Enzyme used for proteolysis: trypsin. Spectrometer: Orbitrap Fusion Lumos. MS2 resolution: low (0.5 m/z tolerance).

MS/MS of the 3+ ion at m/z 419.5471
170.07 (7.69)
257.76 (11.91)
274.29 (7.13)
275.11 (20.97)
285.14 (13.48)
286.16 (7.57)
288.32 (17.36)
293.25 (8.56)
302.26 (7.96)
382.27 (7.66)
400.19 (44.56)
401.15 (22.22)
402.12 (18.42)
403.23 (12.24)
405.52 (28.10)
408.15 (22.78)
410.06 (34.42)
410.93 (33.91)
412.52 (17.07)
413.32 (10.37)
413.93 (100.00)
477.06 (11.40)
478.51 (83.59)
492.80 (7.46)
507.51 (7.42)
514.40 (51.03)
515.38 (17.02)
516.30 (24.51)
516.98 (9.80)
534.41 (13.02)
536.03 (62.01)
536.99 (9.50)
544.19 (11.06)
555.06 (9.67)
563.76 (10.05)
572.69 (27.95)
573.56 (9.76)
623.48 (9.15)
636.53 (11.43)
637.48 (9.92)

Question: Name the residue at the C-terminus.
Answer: Arginine [R].

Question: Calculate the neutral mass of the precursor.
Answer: (m/z − 1.00728) × 3 = 1255.619 Da.

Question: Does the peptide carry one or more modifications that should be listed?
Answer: No.

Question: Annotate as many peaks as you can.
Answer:
- y2, 288.32
- y4, 514.40
- y8++, 478.51
- y9++, 536.03
- b2, 302.26
- a2, 274.29
- y4++ or b4++, 257.76
- prec-H2O+++, 413.93
- y4 13C, 515.38

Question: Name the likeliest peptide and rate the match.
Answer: WDDPTKPELR
ID confidence: 0.99

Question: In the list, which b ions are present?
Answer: b2.

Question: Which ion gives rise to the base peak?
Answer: Ion: prec-H2O+++. m/z: 413.93. Corresponds to the whole peptide after loss of water.

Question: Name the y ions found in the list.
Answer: y2, y4, y8 and y9.